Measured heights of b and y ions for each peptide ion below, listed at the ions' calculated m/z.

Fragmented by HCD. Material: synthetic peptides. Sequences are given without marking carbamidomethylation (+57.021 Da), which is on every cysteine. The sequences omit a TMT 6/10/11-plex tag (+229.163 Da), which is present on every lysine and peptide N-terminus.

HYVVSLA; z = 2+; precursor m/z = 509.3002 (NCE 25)
203.139[32] = y2
290.171[14] = y3
364.718[57] = b4++
367.229[7] = b1
389.239[5] = y4
408.234[100] = b5++
464.776[9] = b6++
530.292[18] = b2
629.361[41] = b3
728.429[41] = b4
815.461[32] = b5

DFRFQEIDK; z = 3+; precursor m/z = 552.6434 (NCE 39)
302.697[1] = y3++
324.687[27] = b3++
345.197[84] = b1
376.276[95] = y1
398.221[5] = b4++
462.250[9] = b5++
491.303[78] = y2
492.266[10] = b2
504.782[1] = y6++
526.772[31] = b6++
582.832[3] = y7++
583.314[10] = b7++
604.387[40] = y3
640.827[55] = b8++
648.367[4] = b3
656.367[100] = y8++
733.429[22] = y4
795.435[5] = b4
861.488[6] = y5
1008.556[7] = y6
1052.536[5] = b6
1165.620[1] = b7
1280.647[2] = b8

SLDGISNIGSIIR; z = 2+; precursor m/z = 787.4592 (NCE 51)
175.119[86] = y1
288.203[14] = y2
317.202[64] = b1
401.287[7] = y3
430.286[22] = b2
488.319[4] = y4
515.306[2] = y10++
545.313[93] = b3
602.335[100] = b4
658.425[4] = y6
715.419[28] = b5
772.468[3] = y7
802.451[19] = b6
859.500[2] = y8
916.494[23] = b7
1029.605[10] = y10
1086.599[1] = b9

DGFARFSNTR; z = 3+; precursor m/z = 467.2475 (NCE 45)
175.119[93] = y1
276.167[14] = y2
345.197[52] = b1
388.716[20] = b5++
390.210[13] = y3
402.219[100] = b2
426.228[2] = y7++
462.250[4] = b6++
477.242[50] = y4
499.762[2] = y8++
505.766[6] = b7++
528.273[22] = y9++
549.287[86] = b3
562.788[6] = b8++
613.312[2] = b9++
620.324[27] = b4
624.310[50] = y5

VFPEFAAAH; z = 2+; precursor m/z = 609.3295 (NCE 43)
156.077[100] = y1
227.114[18] = y2
298.151[4] = y3
329.239[38] = b1
369.188[2] = y4
445.214[4] = y8++
476.307[51] = b2
516.257[2] = y5
702.402[69] = b4
849.471[27] = b5
920.508[17] = b6
991.545[5] = b7

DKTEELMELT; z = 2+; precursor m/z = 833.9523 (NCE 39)
120.066[3] = y1
233.150[4] = y2
345.197[8] = b1
531.298[100] = b5++
587.840[68] = b6++
653.360[31] = b7++
702.455[1] = b2
717.881[26] = b8++
774.423[3] = b9++
803.503[1] = b3
932.545[3] = b4
1061.588[8] = b5
1174.672[4] = b6
1305.712[2] = b7
1434.755[1] = b8

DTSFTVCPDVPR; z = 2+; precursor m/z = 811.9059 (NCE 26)
272.172[20] = y2
345.197[20] = b1
371.240[100] = y3
880.461[20] = b6
1040.492[20] = b7
1252.572[80] = b9

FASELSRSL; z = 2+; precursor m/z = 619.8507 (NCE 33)
132.102[6] = y1
219.134[28] = y2
375.235[3] = y3
377.239[35] = b1
448.276[21] = b2
462.267[10] = y4
510.787[100] = b7++
535.308[12] = b3
554.303[31] = b8++
575.351[39] = y5
664.350[72] = b4
777.434[34] = b5
791.426[26] = y7
862.463[41] = y8
864.466[19] = b6

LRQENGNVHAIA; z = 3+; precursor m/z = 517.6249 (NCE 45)
203.139[1] = y2
250.181[1] = b2++
343.254[3] = b1
378.732[3] = b4++
435.753[4] = b5++
464.264[13] = b6++
499.355[2] = b2
521.286[100] = b7++
570.820[7] = b8++
756.457[1] = b4
927.521[3] = b6
1041.564[20] = b7

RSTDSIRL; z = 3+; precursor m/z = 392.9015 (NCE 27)
132.102[7] = y1
193.639[13] = b1++
237.155[6] = b2++
244.663[3] = y4++
287.679[2] = b3++
288.203[9] = y2
345.193[100] = b4++
388.709[30] = b5++
401.287[14] = y3
445.251[17] = b6++
488.319[58] = y4
603.346[14] = y5
704.394[4] = y6
791.426[2] = y7

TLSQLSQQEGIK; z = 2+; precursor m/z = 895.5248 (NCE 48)
331.218[100] = b1
376.276[56] = y1
444.302[50] = b2
489.360[9] = y2
531.334[52] = b3
546.381[27] = y3
659.393[51] = b4
675.424[8] = y4
772.477[16] = b5
803.482[3] = y5
859.509[8] = b6
987.567[3] = b7
1018.573[4] = y7
1115.626[2] = b8

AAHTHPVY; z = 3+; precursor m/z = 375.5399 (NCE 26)
182.081[53] = y1
255.155[12] = b3++
281.150[7] = y2
301.207[6] = b1
305.679[6] = b4++
372.244[21] = b2
374.209[100] = b5++
378.202[11] = y3
422.735[16] = b6++
472.269[13] = b7++
509.303[25] = b3
610.351[43] = b4
747.410[14] = b5

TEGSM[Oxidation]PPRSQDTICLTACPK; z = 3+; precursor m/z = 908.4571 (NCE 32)
331.218[11] = b1
376.276[22] = y1
460.260[22] = b2
473.328[100] = y2
633.359[33] = y3
704.396[33] = y4
716.340[67] = b11++
751.349[22] = b5
805.444[33] = y5
823.406[11] = b13++
918.528[11] = y6
987.011[22] = y15++
1010.487[11] = b16++
1078.559[11] = y7
1132.555[11] = y18++
1292.690[22] = y9